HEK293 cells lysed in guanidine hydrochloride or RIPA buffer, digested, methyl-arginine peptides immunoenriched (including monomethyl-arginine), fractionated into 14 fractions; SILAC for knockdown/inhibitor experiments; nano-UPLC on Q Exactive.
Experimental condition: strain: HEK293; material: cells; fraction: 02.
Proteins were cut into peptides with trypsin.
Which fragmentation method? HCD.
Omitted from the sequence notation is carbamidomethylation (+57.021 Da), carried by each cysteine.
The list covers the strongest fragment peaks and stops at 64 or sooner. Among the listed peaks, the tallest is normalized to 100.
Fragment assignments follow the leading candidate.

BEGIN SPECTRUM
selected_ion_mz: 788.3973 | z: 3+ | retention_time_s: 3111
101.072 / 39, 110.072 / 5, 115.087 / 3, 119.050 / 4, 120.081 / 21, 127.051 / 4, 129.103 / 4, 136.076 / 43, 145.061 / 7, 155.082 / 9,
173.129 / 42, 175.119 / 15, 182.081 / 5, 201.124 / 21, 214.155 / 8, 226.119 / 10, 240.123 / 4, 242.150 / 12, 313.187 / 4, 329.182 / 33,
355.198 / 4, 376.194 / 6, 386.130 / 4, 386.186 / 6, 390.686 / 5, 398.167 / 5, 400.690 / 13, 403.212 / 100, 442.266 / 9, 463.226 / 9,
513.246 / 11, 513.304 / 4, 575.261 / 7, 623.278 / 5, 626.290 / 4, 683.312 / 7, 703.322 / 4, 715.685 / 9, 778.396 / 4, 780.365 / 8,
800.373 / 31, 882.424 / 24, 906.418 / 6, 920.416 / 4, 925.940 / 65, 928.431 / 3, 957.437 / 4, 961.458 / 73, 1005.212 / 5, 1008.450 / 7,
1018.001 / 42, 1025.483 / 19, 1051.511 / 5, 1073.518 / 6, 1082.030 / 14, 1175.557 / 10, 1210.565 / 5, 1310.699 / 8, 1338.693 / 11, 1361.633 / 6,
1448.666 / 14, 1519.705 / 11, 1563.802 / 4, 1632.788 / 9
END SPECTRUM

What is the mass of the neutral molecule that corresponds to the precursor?
The m/z less the proton mass (1.00728), all multiplied by 3, is 2362.170 Da.

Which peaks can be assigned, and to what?
imm(Q) = 101.07; internal-PG = 155.08; a2 = 173.13; y1 = 175.12; b2 = 201.12; internal-LQ-28 = 214.16; internal-PQ = 226.12; internal-LQ = 242.15; internal-QLA = 313.19; b3 = 329.18; y3-17 = 386.19; internal-PQGD = 398.17; y7(2+) = 400.69; y3 = 403.21; b4 = 442.27; y10(2+) = 513.25; b5 = 513.30; y5 = 575.26; y6 = 703.32; y7 = 800.37; y17(2+) = 882.42; y18(2+) = 925.94; y9 = 928.43; y19(2+) = 961.46; y10-17 = 1008.45; y20(2+) = 1018.00; y10 = 1025.48; y21-17(2+) = 1073.52; y21(2+) = 1082.03; y13 = 1210.57; a13 = 1310.70; b13 = 1338.69; b16 = 1563.80

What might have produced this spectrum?
SLQLASWPNRGGAPGAPQGDPMR (confidence 99%)

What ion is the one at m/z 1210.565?
The m/z 1210.565 peak is y13, meaning the last 13 residues (GGAPGAPQGDPMR), charge 1+.

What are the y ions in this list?
y1, y3, y5, y6, y7, y9, y10, y13, y17, y18, y19, y20 and y21.

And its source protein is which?
E3 ubiquitin-protein ligase RNF26 (RNF26, Q9BY78), residues 294 to 316.